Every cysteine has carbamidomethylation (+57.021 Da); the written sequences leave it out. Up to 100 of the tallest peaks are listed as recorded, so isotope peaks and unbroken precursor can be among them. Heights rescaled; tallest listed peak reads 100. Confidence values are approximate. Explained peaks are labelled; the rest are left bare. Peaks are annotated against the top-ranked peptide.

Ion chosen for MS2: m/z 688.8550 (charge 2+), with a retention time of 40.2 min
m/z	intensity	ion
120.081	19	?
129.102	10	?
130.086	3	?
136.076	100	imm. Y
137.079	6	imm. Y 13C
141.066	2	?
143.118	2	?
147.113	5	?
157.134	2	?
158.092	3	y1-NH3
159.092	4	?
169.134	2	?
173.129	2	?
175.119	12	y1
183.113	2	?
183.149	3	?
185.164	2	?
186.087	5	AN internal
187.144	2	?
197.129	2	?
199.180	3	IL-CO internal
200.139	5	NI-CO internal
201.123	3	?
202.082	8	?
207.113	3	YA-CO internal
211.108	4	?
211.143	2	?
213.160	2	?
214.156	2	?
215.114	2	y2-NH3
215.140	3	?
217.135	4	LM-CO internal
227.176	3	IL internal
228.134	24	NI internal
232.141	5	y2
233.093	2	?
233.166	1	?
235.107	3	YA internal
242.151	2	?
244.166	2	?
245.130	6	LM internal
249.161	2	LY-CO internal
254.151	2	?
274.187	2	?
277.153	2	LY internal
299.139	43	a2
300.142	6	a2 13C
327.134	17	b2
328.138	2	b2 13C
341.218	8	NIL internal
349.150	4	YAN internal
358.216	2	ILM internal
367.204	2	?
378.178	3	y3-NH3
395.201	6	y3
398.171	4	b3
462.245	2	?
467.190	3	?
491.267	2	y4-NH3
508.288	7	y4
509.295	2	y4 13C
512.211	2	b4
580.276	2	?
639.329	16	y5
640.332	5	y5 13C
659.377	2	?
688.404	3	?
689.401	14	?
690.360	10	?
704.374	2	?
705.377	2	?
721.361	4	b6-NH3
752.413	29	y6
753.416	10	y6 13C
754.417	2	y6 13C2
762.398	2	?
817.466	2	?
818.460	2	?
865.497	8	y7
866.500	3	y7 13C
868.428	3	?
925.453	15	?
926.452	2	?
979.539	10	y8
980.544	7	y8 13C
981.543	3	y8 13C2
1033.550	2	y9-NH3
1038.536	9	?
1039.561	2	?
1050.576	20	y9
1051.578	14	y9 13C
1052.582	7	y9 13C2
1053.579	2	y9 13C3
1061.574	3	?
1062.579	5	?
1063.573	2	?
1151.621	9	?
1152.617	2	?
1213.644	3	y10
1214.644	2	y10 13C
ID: YYANILMLYGR - 99%
Monoisotopic mass: 1375.6958 Da; Precursor error: -0.3 ppm; Bonds covered: 10 of 10; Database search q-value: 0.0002; Neutral mass: 1375.695 Da

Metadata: Digestion of the proteins employed trypsin. Peptides were fragmented with HCD and the spectra were recorded on Q Exactive HF.